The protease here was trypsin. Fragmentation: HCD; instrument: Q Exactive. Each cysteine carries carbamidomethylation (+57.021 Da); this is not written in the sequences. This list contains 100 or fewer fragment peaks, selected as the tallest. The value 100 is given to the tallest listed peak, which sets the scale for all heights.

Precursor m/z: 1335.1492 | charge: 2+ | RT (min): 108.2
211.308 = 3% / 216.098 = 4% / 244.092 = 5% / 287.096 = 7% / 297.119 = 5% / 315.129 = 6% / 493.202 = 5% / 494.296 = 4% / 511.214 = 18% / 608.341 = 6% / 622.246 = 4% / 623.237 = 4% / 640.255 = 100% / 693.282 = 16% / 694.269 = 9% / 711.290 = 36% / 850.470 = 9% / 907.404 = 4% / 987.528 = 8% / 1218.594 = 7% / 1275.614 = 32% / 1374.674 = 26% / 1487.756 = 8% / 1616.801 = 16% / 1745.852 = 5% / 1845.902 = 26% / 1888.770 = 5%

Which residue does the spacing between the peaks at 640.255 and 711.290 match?
The difference is 71.035, which corresponds to alanine (A), residue mass 71.037.

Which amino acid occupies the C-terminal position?
Lysine, symbol K.

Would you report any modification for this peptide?
Yes. Mods: cyclisation to pyroglutamate on the N-terminus.

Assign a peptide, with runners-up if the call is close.
[Gln->pyro-Glu]-QLGDNEAITQEIVGCAHLENYALK [0.99]

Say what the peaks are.
y4 (494.30) | y5 +N (608.34) | y7 +LE (850.47) | y8 +H (987.53) | y10 +CA (1218.59) | y11 +G (1275.61) | y12 +V (1374.67) | y13 +I (1487.76) | y14 +E (1616.80) | y16 +TQ (1845.90) | b5 (511.21) | b6 +E (640.26) | b7 +A (711.29) | b5-H2O (493.20) | b6-H2O (622.25) | b6-NH3 (623.24) | b7-H2O (693.28) | b7-NH3 (694.27) | b9-H2O (907.40) | internal-NE-CO (216.10) | internal-NE (244.09) | internal-GDN (287.10) | internal-NEA-H2O (297.12) | internal-NEA (315.13)

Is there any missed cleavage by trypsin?
Missed cleavages: none.

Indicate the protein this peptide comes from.
Vacuolar protein sorting-associated protein VTA1 homolog (VTA1, Q9NP79), residues 73 to 96.